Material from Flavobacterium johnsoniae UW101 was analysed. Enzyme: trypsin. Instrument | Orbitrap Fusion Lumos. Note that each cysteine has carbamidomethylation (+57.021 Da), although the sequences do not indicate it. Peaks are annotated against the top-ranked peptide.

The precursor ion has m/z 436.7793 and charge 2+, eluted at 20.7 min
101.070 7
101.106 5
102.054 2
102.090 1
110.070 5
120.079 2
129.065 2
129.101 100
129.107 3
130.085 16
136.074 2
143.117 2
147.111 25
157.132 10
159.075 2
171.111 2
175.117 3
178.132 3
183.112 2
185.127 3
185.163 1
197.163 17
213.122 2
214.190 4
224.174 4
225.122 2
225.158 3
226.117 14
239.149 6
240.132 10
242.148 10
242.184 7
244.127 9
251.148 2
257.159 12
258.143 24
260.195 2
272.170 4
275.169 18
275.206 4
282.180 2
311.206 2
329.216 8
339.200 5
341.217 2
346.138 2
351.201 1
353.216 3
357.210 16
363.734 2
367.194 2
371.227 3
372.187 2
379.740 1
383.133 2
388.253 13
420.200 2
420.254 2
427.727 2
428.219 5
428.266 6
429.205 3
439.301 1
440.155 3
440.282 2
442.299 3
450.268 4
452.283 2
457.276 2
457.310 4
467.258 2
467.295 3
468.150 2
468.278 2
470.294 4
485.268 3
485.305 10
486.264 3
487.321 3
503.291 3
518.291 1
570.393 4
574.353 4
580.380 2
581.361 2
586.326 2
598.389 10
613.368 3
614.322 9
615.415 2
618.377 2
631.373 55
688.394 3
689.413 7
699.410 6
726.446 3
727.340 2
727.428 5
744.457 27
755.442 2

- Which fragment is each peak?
    147.111 y1
  275.169 y2
  388.253 y3
  487.321 y4
  574.353 y5
  631.373 y6
  744.457 y7
  242.184 b2
  485.305 b5
  598.389 b6
  726.446 b7
  129.101 y1-H2O
  130.085 y1-NH3
  257.159 y2-H2O
  258.143 y2-NH3
  371.227 y3-NH3
  470.294 y4-NH3
  613.368 y6-H2O
  727.428 y7-NH3
  224.174 b2-H2O
  225.158 b2-NH3
  282.180 b3-NH3
  467.295 b5-H2O
  468.278 b5-NH3
  580.380 b6-H2O
  581.361 b6-NH3
  101.106 a1
  214.190 a2
  457.310 a5
  570.393 a6
  428.266 precursor-NH3++
  143.117 internal-IG-CO
  171.111 internal-IG
  226.117 internal-GSV-H2O
  242.148 internal-IQ
  244.127 internal-GSV
  341.217 internal-VIQ
  357.210 internal-IGSV
  101.070 Q immonium

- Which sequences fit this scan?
  KIGSVIQK (confident, 99%)

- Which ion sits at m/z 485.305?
  Ion: b5. m/z: 485.305. Corresponds to the first 5 residues (KIGSV), charge 1+.